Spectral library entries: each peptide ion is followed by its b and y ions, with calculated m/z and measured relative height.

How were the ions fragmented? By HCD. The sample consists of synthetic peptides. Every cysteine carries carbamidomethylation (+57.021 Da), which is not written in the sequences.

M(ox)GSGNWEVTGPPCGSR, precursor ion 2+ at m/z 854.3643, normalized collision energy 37
831.38 = 100.00 = y8
730.33 = 75.98 = y7
930.45 = 70.02 = y9
1059.49 = 56.98 = y10
673.31 = 54.98 = y6
205.06 = 27.00 = b2
1245.57 = 27.00 = y11
175.12 = 15.00 = y1
576.26 = 14.00 = y5
1416.63 = 12.00 = y13
319.17 = 9.00 = y3
1359.61 = 8.00 = y12
463.16 = 6.00 = b5
292.10 = 3.00 = b3
349.12 = 3.00 = b4
479.20 = 3.00 = y4
262.15 = 2.00 = y2

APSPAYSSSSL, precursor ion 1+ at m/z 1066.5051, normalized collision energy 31
811.38 = 100.00 = y8
587.28 = 46.00 = b6
169.10 = 37.99 = b2
353.18 = 35.01 = b4
256.13 = 29.00 = b3
424.22 = 28.00 = b5
674.31 = 17.00 = b7
643.29 = 16.00 = y6
995.47 = 14.00 = y10
761.35 = 11.00 = b8
898.42 = 10.00 = y9
848.38 = 7.00 = b9

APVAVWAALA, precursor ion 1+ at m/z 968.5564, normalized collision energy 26
766.42 = 100.00 = b8
695.39 = 91.99 = b7
624.35 = 66.02 = b6
438.27 = 62.99 = b5
879.51 = 58.98 = b9
339.20 = 33.01 = b4
268.17 = 22.00 = b3
531.29 = 11.00 = y5
274.18 = 3.00 = y3
630.36 = 3.00 = y6
169.10 = 2.00 = b2
203.14 = 1.00 = y2

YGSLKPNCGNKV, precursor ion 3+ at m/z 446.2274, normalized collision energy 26
587.31 = 100.00 = y11++
788.37 = 35.01 = y7
558.80 = 29.00 = y10++
221.09 = 14.00 = b2
458.74 = 11.00 = y8++
515.28 = 6.00 = y9++
916.47 = 4.00 = y8
246.18 = 3.00 = y2
308.12 = 3.00 = b3
417.25 = 3.00 = y4
577.28 = 3.00 = y5
118.09 = 2.00 = y1
394.69 = 2.00 = y7++
691.32 = 1.00 = y6